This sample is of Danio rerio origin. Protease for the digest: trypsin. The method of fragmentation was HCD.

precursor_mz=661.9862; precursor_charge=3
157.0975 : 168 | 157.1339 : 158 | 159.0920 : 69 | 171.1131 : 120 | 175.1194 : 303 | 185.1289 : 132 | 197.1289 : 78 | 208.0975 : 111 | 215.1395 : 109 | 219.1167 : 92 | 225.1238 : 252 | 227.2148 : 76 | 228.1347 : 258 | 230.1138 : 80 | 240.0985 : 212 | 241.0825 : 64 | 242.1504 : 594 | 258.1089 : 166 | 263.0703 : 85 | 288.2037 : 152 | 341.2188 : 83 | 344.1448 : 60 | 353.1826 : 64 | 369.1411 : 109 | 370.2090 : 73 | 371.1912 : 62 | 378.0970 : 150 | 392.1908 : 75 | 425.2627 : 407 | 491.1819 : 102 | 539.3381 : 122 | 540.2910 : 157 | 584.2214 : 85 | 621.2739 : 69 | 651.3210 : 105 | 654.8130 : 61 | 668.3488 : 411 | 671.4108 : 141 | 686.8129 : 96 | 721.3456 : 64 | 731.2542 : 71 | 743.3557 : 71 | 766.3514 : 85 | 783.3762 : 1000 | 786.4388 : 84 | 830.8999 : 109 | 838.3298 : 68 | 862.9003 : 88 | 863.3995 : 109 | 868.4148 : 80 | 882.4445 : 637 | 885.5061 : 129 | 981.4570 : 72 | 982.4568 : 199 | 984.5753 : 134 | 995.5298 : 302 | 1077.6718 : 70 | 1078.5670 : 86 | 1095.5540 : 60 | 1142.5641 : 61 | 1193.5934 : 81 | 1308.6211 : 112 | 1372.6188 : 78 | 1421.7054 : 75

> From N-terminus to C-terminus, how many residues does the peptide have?
16 amino acid residues.

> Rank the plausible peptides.
LQQELDDM[Oxidation]LVDQDHLR (99%)

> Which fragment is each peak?
mz,ion
783.3762,y6
882.4445,y7
242.1504,b2
668.3488,y5
425.2627,y3
175.1194,y1
995.5298,y8
225.1238,b2-NH3
240.0985,int QE-H2O
258.1089,int QE
540.2910,y4
288.2037,y2
378.0970,int DDM[Oxidation]
1308.6211,y11-CH4SO
863.3995,y14-NH3 2+
651.3210,y5-NH3
491.1819,int LDDM[Oxidation]
686.8129,y11 2+
862.9003,y14-H2O 2+
1078.5670,y9-CH4SO
263.0703,int DM[Oxidation]
766.3514,y6-NH3
1193.5934,y10-CH4SO
230.1138,int QE-CO
1372.6188,y11
392.1908,y6 2+
1421.7054,y12-CH4SO
370.2090,b3
743.3557,y12 2+
353.1826,b3-NH3
371.1912,int QEL
1142.5641,y9
654.8130,y11-CH4SO 2+
344.1448,int LDD

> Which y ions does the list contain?
y1, y2, y3, y4, y5, y6, y7, y8, y9, y11 and y12.

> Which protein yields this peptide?
Myosin-9 isoform X1 (myh9b, A0AC58J082), residues 1421 to 1436.

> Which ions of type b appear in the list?
b2 and b3.

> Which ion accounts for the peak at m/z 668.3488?
The ion observed at m/z 668.3488 is y5. It represents the last 5 residues (QDHLR), charge 1+.